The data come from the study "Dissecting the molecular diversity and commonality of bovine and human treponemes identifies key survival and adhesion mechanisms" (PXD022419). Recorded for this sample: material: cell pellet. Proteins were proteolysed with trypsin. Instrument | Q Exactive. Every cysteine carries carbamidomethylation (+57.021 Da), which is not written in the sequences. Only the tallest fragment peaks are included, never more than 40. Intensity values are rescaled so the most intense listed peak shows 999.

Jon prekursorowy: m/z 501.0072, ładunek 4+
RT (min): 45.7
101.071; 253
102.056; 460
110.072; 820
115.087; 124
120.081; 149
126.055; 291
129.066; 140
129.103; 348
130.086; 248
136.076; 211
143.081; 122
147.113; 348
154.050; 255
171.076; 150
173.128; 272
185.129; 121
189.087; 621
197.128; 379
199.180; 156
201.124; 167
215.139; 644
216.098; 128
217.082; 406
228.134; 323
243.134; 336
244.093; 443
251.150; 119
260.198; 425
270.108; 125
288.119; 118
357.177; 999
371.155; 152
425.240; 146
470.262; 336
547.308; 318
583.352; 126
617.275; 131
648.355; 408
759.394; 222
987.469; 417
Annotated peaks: {"y1 +K": 147.113, "y8": 987.469, "b2 +SE": 217.082, "y1-H2O": 129.103, "y1-NH3": 130.086, "a2": 189.087, "Imm-E": 102.056, "Imm-H": 110.072}
Call: SEELELSIIHINDHHSK
Reliability: 60%
Further peaks fit a co-eluting peptide: INELIAAQTGTEIK/3 at m/z 500.95, with b2 228.134, y2 260.198, b3 357.177, b4 470.262, y5 547.308, y6 648.355